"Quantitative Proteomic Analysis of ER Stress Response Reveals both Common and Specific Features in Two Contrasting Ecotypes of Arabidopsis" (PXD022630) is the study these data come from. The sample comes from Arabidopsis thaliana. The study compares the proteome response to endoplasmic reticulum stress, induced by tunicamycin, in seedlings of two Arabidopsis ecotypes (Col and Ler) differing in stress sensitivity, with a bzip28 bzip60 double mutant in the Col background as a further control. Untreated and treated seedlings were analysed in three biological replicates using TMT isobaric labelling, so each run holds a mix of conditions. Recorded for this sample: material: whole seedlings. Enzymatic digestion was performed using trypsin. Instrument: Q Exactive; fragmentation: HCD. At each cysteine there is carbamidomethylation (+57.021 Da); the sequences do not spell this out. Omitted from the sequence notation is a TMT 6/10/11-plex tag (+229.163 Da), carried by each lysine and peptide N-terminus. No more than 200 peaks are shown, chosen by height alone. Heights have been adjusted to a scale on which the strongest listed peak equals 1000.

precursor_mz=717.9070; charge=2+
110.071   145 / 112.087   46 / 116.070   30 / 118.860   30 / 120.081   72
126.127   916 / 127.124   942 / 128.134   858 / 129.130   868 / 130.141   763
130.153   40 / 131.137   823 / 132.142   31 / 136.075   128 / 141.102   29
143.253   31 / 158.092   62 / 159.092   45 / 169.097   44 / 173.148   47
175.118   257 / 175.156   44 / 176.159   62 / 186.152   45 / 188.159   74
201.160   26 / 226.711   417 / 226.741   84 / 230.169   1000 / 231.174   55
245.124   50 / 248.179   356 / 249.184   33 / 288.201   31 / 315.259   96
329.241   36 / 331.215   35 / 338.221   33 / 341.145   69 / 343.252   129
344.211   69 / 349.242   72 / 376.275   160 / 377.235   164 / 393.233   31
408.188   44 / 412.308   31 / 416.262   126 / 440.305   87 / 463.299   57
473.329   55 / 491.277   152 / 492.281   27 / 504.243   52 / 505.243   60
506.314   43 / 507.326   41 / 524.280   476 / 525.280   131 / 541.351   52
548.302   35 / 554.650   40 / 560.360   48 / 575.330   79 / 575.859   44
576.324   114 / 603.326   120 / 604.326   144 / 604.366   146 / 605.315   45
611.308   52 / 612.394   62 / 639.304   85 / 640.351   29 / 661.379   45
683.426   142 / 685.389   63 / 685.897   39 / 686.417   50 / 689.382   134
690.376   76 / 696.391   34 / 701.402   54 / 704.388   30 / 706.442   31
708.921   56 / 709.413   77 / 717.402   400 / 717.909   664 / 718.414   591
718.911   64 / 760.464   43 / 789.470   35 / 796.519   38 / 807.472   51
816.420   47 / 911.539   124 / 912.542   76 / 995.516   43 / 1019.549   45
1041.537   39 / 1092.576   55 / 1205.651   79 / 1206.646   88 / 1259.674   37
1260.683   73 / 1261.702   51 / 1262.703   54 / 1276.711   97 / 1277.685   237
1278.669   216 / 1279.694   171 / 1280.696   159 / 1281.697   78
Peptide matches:
1. LYLSTPDQLR, probability 0.99
Elemental formula: C62[13C]4H108N15[15N]O19
Matched intensity: 56%
Bond coverage: 8 of 9
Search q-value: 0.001
Measured neutral mass: 1433.799 Da
Assignments:
imm R-NH3 112.09
reporter ion 126.13
reporter ion 127.12
reporter ion 128.13
reporter ion 129.13
reporter ion 130.14
reporter ion 131.14
reporter ion M+1 132.14
imm Y 136.08
y1-NH3 158.09
y1 175.12
cleaved tag 230.17
cleaved tag M+1 231.17
y2 288.20
a1 315.26
b1 343.25
y3 416.26
b2 506.31
y5-NH3 611.31
b4 706.44
prec-H2O²⁺ 708.92
prec-NH3²⁺ 709.41
prec²⁺ 717.91
prec²⁺ M+1 718.41
prec²⁺ M+2 718.91
b5-H2O 789.47
b5 807.47
y7 816.42
b7 1019.55
y9 1092.58
b9 1260.68
b9 M+1 1261.70
b9 M+2 1262.70